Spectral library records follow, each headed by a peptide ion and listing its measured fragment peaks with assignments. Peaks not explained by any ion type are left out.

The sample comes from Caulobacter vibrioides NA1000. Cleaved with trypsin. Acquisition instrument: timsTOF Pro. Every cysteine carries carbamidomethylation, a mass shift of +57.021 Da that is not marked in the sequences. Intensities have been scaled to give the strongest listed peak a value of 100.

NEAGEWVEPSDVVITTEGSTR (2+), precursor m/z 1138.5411
315.13 : 1% (b3+),
372.15 : 2% (b4+),
415.20 : 1% (int EWV),
420.22 : 2% (y4+),
473.20 : 1% (a5+),
484.17 : 1% (b5-NH3+),
501.19 : 5% (b5+),
650.31 : 3% (y6+),
659.28 : 1% (a6+),
670.25 : 2% (b6-NH3+),
687.27 : 5% (b6+),
751.36 : 8% (y7+),
758.35 : 2% (a7+),
769.32 : 3% (b7-NH3+),
786.34 : 9% (b7+),
864.44 : 4% (y8+),
898.35 : 5% (b8-NH3+),
915.39 : 10% (b8+),
963.51 : 3% (y9+),
1361.69 : 6% (y13+),
1490.73 : 3% (y14+),
1961.95 : 2% (y18+),
2032.98 : 3% (y19+),
2276.07 : 100% (prec+)
Assignment confidence: 0.99

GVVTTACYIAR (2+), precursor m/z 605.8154
427.71 : 6% (y7++),
440.25 : 4% (b5-H2O+),
478.24 : 5% (y8++),
518.77 : 9% (y9-H2O++),
522.30 : 13% (y4+),
682.33 : 32% (y5+),
753.37 : 48% (y6+),
854.42 : 53% (y7+),
955.47 : 100% (y8+),
1054.55 : 7% (y9+)
Assignment confidence: 0.99

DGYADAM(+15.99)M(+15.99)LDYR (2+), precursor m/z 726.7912
318.10 : 18% (b3-H2O+),
336.12 : 100% (b3+),
338.18 : 28% (y2+),
407.16 : 11% (b4+),
453.21 : 11% (y3+),
649.34 : 8% (y5-CH4SO+),
713.33 : 19% (y5+),
718.28 : 8% (prec-NH3++),
931.41 : 11% (y7+),
982.43 : 28% (y8-CH4SO+),
1046.43 : 64% (y8+),
1117.47 : 14% (y9+),
1118.47 : 14% (y9+ iso1)
Assignment confidence: 0.99

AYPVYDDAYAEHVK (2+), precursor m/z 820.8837
207.11 : 1% (a2+),
332.17 : 6% (b3+),
383.24 : 7% (y3+),
475.22 : 6% (int PVYD),
512.28 : 4% (y4+),
655.31 : 3% (y11++),
694.82 : 3% (y12-H2O++),
746.39 : 2% (y6+),
817.41 : 7% (y7+),
824.35 : 1% (b7+),
932.44 : 7% (y8+),
1047.47 : 7% (y9+),
1210.54 : 17% (y10+),
1406.66 : 100% (y12+)
Assignment confidence: 0.99